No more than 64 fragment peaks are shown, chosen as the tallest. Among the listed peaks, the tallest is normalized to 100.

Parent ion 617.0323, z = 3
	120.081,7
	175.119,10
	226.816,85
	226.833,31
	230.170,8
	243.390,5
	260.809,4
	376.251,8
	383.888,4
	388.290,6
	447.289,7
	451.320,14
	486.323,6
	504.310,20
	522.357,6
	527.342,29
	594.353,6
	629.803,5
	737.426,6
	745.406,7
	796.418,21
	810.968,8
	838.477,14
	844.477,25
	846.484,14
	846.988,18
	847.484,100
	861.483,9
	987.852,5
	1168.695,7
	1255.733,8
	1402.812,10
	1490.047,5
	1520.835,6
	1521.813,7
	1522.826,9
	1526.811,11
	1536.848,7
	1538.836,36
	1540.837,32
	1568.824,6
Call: [+304.2071]-AAFSDFSK[+304.2071]LVR (confident, 99%)
Modifications: a TMTpro tag on the N-terminus and a TMTpro tag on K8
Molecular formula: C73[13C]14H139N17[15N]4O22
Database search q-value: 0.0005
Residues the ladder does not order: F6-V10
Fragment annotation:
imm. F: 120.081
y1: 175.119
b1: 376.251
b2: 447.289
y6++: 527.342
b3: 594.353
y10++: 737.426
b5: 796.418
y7: 1168.695
y8: 1255.733
y9: 1402.812

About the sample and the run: Protease for the digest: trypsin. Instrument used: Orbitrap Fusion Lumos.